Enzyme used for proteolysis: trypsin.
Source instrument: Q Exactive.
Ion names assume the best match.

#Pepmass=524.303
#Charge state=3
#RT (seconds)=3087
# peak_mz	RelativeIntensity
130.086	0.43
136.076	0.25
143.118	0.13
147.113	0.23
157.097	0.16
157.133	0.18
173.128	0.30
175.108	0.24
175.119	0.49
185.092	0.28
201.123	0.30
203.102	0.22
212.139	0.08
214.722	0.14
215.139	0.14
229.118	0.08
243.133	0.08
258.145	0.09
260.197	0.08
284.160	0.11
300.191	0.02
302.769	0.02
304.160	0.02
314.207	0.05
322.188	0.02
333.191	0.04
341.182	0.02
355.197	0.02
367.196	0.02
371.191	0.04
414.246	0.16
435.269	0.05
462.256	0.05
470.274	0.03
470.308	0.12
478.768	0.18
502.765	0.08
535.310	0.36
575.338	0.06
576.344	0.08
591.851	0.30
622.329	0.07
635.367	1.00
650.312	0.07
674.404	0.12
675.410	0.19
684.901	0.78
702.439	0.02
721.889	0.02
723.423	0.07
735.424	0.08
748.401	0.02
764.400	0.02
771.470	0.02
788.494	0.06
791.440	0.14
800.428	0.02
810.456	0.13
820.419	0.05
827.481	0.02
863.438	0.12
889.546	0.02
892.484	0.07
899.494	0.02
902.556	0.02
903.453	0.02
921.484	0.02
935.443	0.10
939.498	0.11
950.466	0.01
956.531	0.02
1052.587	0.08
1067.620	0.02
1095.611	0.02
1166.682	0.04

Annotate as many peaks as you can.
y1 +R = 175.119, y4 +PVV = 470.308, y8 = 827.481, y8++ = 414.246, y9 +E = 956.531, y9++ = 478.768, y10++ +L = 535.310, y11++ +L = 591.851, y12++ +S = 635.367, y13++ +V = 684.901, y14++ +T = 735.424, b2 +TT = 203.102, y7-NH3 = 723.423, y8-NH3 = 810.456, y9-NH3 = 939.498, y10-NH3 = 1052.587, b2-H2O = 185.092, b3-H2O = 284.160, b4-H2O = 371.191, a2 = 175.108, int TV-CO = 173.128, int TV = 201.123, int LE-CO = 215.139, int LE = 243.133, int VSL = 300.191, int SLL = 314.207

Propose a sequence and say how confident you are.
TTVSLLESGGRPVVR
Confidence: 99%

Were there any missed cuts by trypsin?
None.

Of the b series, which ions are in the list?
b2.